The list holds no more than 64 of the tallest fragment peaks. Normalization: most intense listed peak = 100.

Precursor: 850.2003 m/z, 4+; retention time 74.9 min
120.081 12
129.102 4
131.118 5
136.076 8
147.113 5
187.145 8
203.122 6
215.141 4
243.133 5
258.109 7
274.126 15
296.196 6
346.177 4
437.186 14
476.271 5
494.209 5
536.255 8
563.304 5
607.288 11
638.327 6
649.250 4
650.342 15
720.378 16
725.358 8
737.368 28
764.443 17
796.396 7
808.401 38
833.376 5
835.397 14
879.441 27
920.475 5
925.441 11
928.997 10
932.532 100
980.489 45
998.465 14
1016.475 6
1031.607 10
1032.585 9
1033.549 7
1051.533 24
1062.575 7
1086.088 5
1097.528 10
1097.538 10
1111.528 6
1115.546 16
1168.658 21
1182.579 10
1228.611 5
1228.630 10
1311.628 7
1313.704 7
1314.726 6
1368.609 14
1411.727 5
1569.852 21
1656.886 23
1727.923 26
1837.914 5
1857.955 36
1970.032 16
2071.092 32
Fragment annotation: a2 203.122; y8 764.443; y20-NH3²⁺ 920.475; y20²⁺ 928.997; y10 932.532; b11-H2O 998.465; b11 1016.475; y11 1031.607; b12-H2O 1097.528; b12 1115.546; y12 1168.658; b13 1228.630; y17 1569.852; y18 1656.886; y19 1727.923; y21 1970.032; y22 2071.092
Ranking:
1) VMGSSGPLEASVLVTIEASGSSAVHVPAPGGAPPIR | 0.90
Theoretical neutral mass: 3396.7711 Da; Error: +0.3 ppm; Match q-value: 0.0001; Protein: Basement membrane-specific heparan sulfate proteoglycan core protein (HSPG2, P98160); Location: 2795-2830; Organism: Homo sapiens; Precursor neutral mass: 3396.772 Da; Stretches of unproven order: V1-S11, G20-V24, P27-A28, P29-R36
Further peaks fit a co-eluting peptide: LC[+57.0215]YVALDFEQEMATAASSSSLEK/3 at m/z 850.73, with y1 147.113; b3 437.186; y4 476.271; b4 536.255; y5 563.304; b5 607.288; y6 650.342; b6 720.378; y7 737.368; y8 808.401; y9 879.441; y10 980.489; y11 1051.533; b11 1368.609

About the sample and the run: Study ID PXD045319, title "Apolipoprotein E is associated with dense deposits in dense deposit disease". The sample was taken from Homo sapiens. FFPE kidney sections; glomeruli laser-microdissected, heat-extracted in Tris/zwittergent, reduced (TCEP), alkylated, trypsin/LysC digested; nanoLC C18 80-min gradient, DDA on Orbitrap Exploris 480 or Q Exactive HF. The peptides come from proteins digested with trypsin.